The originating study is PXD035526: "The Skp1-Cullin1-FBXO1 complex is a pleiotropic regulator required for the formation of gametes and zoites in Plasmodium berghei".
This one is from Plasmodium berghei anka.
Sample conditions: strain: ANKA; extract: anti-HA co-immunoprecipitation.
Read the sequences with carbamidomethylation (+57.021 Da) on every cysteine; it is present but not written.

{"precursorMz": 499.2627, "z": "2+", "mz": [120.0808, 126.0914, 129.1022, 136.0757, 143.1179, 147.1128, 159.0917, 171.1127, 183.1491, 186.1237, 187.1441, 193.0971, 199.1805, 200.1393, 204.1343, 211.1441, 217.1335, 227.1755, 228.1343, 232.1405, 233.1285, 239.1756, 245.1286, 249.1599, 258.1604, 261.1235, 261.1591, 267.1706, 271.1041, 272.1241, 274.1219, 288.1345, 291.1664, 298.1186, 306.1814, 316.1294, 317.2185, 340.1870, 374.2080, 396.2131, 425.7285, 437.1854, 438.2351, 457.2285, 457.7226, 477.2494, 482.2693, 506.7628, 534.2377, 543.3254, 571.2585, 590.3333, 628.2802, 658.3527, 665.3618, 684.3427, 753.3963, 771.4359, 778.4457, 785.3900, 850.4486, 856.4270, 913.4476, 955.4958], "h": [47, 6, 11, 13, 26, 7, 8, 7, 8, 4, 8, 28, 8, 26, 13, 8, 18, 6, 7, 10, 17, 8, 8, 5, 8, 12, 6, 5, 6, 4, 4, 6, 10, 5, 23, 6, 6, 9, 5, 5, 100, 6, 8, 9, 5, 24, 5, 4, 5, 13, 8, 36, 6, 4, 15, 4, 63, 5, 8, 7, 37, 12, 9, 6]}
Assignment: FPYICLGK
Confidence: confident, 99%
Close rivals: none in contention
Modifications: only the fixed ones; Elemental formula: C48H72N10O11S; Monoisotopic mass: 996.5103 Da; Share of listed intensity explained: 57%; Backbone bonds with an ion: 7 of 7; Precursor neutral mass: 996.511 Da
Peak labels:
  120.0808 imm F
  129.1022 y1-H2O
  136.0757 imm Y
  143.1179 int LG-CO
  147.1128 y1
  171.1127 int LG
  186.1237 y2-H2O
  204.1343 y2
  217.1335 a2
  233.1285 int PY-CO
  245.1286 b2
  261.1235 int PY
  274.1219 int IC
  317.2185 y3
  374.2080 int PYI
  425.7285 y7^2+
  437.1854 int YIC
  477.2494 y4
  534.2377 int PYIC
  590.3333 y5
  753.3963 y6
  850.4486 y7